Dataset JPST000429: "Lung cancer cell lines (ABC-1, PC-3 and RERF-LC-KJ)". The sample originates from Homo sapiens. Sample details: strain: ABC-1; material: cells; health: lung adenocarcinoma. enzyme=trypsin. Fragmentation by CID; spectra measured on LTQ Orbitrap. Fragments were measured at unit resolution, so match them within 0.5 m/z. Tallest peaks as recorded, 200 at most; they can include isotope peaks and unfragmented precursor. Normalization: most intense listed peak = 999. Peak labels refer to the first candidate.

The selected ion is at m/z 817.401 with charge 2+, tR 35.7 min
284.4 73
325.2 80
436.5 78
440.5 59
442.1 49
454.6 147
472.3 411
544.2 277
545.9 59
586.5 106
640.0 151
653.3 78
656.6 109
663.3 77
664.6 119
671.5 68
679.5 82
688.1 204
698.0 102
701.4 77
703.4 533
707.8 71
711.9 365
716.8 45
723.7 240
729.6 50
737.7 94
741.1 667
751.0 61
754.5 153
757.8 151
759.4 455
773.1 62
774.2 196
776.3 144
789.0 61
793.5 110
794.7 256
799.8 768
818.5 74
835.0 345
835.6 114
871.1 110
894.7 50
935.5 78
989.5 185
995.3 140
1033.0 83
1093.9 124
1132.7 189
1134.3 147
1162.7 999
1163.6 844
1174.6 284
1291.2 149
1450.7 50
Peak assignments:
mz,ion
711.9,y7
1033.0,y10
1291.2,y12
472.3,b4
688.1,b6
835.0,b7
Peptide candidates:
#1 KITEESM[+15.9949]SVNASHGK | 90%
Mods: oxidation on M7
Intensity explained: 14%
Taxon: Homo sapiens
Neutral mass: 1632.787 Da